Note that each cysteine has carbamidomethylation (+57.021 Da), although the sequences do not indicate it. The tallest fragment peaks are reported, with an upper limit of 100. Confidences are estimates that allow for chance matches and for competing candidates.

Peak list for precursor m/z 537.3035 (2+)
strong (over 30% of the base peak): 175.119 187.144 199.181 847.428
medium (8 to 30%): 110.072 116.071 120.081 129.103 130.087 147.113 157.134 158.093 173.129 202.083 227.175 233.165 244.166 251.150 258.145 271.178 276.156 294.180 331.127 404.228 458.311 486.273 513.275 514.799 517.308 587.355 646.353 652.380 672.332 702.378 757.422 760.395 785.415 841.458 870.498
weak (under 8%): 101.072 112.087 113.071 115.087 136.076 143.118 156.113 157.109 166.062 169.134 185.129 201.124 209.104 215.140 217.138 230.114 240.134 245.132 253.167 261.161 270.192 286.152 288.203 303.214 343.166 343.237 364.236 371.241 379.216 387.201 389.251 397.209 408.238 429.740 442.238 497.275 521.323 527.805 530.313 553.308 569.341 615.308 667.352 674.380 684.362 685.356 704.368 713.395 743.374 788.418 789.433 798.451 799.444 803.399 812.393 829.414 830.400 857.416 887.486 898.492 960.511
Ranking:
* LISNELTQR, 0.99
Mods: none
Molecular formula: C45H80N14O16
Calculated monoisotopic mass: 1072.5877 Da
Intensity explained: 40%
Backbone bonds with an ion: 7 of 8
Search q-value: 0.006
Protein: GTP:AMP phosphotransferase, mitochondrial (ADK2, Q7SGV3)
Protein's organism: Neurospora crassa
Observed mass: 1072.592 Da
Annotation: 175.119 y1; 404.228 y3; 517.308 y4; 646.353 y5; 760.395 y6; 847.428 y7; 960.511 y8; 227.175 b2; 157.109 y1-H2O; 158.093 y1-NH3; 286.152 y2-NH3; 387.201 y3-NH3; 743.374 y6-NH3; 829.414 y7-H2O; 830.400 y7-NH3; 199.181 a2; 331.127 int SNE; 101.072 imm Q; 112.087 imm R-NH3

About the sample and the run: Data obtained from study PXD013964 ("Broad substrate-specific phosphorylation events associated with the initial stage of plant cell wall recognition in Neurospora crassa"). This sample is of Neurospora crassa origin. Proteolytic enzyme: trypsin. Spectra from Q Exactive.